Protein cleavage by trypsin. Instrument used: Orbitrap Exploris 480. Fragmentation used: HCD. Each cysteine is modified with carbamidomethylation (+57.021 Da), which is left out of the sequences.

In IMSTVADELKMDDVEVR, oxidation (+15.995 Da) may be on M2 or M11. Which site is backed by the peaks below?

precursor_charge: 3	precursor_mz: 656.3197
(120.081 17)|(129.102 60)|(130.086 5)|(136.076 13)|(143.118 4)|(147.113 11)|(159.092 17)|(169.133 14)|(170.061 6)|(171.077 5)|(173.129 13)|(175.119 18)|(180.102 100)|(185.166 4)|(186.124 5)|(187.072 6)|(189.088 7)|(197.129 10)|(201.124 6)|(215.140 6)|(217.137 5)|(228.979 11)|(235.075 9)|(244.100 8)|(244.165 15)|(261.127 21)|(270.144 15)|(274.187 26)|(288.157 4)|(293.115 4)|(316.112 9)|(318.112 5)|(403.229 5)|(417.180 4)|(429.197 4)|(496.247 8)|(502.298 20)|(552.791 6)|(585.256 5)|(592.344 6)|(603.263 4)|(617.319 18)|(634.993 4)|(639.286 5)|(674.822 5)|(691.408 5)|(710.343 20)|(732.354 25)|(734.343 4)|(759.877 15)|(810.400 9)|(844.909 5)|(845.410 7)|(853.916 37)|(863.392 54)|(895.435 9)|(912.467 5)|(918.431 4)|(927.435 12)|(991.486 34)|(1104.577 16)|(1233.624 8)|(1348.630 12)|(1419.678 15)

The fragment evidence, b2 at 261.127, y15(2+) at 853.916 and y8 at 991.486, agrees with M2 but not with M11. The modification is placed on M2, which gives IM[Oxidation]STVADELKMDDVEVR.

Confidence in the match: confident
Assignments: 171.077 (internal ST-18), 173.129 (internal TV-28), 175.119 (y1), 187.072 (internal AD), 189.088 (internal ST), 197.129 (b2-64), 201.124 (internal TV), 235.075 (internal M[Oxidation]S), 261.127 (b2), 270.144 (internal STV-18), 274.187 (y2), 288.157 (internal STV), 316.112 (internal ADE), 403.229 (y3), 429.197 (internal ADEL), 496.247 (y8(2+)), 502.298 (y4), 617.319 (y5), 674.822 (y11(2+)), 710.343 (y12(2+)), 732.354 (y6), 734.343 (b7), 759.877 (y13(2+)), 810.400 (y14(2+)), 844.909 (y15-18(2+)), 845.410 (y15-17(2+)), 853.916 (y15(2+)), 895.435 (y16-64(2+)), 912.467 (b9-64), 918.431 (y16-18(2+)), 927.435 (y16(2+)), 991.486 (y8), 1233.624 (y10), 1348.630 (y11), 1419.678 (y12)